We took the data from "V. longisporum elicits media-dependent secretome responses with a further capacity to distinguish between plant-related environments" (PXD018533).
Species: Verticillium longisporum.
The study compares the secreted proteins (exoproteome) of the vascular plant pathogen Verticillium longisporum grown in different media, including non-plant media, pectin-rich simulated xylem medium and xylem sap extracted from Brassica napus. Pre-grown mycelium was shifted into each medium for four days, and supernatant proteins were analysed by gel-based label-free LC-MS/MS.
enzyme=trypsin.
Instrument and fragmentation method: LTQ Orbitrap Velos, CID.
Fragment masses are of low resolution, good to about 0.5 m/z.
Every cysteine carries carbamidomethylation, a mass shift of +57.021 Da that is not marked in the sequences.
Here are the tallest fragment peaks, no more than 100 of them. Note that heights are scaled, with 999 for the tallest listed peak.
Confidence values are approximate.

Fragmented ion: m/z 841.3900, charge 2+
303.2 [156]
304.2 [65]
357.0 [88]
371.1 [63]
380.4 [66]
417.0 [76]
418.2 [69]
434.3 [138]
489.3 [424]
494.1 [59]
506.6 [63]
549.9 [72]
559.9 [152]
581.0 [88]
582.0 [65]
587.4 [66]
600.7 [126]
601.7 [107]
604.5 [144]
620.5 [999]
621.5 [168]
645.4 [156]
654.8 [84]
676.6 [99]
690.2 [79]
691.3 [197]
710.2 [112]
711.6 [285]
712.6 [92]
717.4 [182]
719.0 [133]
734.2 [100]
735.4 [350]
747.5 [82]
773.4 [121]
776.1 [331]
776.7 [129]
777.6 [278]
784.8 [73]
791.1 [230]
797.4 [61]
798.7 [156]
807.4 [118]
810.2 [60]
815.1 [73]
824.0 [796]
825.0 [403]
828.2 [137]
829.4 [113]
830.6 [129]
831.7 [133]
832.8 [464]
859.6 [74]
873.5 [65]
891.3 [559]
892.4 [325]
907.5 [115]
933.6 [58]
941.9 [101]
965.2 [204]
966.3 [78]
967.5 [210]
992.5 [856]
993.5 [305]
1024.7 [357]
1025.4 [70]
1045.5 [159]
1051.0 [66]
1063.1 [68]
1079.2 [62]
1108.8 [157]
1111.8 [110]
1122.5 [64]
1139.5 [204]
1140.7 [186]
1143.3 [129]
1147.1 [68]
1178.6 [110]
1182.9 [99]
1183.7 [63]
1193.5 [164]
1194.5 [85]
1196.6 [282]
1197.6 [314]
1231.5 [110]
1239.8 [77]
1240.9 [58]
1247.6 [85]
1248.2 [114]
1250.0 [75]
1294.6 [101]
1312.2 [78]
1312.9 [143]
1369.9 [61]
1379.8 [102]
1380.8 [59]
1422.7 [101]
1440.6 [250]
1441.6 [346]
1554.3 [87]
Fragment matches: 434.3 y4, 620.5 y5, 891.3 y8, 992.5 y9, 1139.5 y10, 1196.6 y11, 1440.6 y13, 784.8 y14^2+, 371.1 b3, 690.2 b6, 417.0 y4-NH3, 873.5 y8-H2O, 1122.5 y10-NH3, 1294.6 y12-NH3, 773.4 b7-H2O, 1045.5 b10-NH3, 1231.5 b11-NH3, 776.1 y7 or y14-H2O^2+, 832.8 p-H2O^2+, 621.5 y5 13C, 892.4 y8 13C, 993.5 y9 13C
Putative peptide: IQEDGFTN(+0.98)GVWGTEK, 0.95
Observed mass: 1680.765 Da